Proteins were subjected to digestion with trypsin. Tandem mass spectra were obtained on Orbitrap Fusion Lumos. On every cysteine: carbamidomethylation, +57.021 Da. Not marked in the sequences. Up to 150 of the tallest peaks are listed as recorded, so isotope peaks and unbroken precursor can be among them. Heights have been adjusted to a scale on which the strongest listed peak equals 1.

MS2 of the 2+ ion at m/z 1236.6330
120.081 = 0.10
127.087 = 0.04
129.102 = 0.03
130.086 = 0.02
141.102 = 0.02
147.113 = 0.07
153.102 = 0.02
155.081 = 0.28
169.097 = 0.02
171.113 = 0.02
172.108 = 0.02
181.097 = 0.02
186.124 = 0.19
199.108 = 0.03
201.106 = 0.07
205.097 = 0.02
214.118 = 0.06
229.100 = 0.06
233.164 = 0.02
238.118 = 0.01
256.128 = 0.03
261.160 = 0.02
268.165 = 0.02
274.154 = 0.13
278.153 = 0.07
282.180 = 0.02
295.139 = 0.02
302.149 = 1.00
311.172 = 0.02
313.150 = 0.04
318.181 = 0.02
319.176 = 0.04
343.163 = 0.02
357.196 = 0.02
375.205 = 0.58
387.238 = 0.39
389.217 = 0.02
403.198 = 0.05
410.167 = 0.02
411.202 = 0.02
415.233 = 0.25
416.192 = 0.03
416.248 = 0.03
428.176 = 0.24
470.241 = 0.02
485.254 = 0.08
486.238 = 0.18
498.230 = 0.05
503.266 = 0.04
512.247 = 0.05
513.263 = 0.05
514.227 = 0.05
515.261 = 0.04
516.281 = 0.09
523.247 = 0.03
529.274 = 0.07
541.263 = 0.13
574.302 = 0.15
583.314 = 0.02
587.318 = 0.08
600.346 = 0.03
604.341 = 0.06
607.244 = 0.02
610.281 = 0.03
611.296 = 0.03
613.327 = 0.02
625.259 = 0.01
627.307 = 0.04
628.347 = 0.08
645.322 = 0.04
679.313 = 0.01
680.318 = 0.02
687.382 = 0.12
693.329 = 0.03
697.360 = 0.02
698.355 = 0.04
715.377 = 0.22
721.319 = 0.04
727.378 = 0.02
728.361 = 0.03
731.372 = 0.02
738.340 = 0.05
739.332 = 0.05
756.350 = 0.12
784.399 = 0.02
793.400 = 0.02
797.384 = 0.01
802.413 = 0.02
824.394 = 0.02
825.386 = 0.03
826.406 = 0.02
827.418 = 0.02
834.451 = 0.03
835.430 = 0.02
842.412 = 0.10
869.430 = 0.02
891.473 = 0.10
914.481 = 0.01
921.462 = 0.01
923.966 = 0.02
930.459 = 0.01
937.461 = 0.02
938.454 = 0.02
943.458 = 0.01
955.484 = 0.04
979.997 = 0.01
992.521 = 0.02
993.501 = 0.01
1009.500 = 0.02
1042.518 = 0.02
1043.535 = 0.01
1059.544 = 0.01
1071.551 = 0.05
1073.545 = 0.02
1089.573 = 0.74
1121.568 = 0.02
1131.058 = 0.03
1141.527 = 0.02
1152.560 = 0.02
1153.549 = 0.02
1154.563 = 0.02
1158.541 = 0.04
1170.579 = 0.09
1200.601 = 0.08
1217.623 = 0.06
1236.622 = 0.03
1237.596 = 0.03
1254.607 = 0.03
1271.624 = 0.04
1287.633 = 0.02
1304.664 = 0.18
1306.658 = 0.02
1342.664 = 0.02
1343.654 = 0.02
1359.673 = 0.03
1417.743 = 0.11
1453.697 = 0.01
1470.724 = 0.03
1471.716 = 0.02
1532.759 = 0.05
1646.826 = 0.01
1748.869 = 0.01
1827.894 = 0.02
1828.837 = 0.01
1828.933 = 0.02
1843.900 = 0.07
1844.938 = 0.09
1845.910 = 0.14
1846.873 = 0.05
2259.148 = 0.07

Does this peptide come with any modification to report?
No modification to report.

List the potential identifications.
NVPGFLPTNDLSQPTGFLAQPMK
Match confidence: 0.99

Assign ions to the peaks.
y1 147.113, y2 278.153, y3 375.205, y4 503.266, y5 574.302, y6 687.382, y7 834.451, y8 891.473, y9 992.521, y10 1089.573, y11 1217.623, y12 1304.664, y13 1417.743, y14 1532.759, y15 1646.826, y17 1844.938, y21 2259.148, b2 214.118, b3 311.172, b5 515.261, b6 628.347, y1-H2O 129.102, y1-NH3 130.086, y3-H2O 357.196, y4-H2O 485.254, y4-NH3 486.238, y10-H2O 1071.551, y11-NH3 1200.601, y12-NH3 1287.633, y17-NH3 1827.894, y21-NH3²⁺ 1121.568, b5-NH3 498.230, a2 186.124, a6 600.346, internal PTG-H2O 238.118, internal PTG 256.128, internal PTN-H2O 295.139, internal PGF 302.149, internal PTN 313.150, internal GFL 318.181, internal NDL 343.163, internal GFLA 389.217, internal PTGF 403.198, internal PGFL 415.233, internal PTND 428.176, internal PTGFL 516.281, internal PTNDL 541.263, internal PTGFLA 587.318, imm. F 120.081

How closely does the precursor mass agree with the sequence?
The error is -0.2 ppm relative to the theoretical m/z of 1236.6332.

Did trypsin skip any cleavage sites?
No.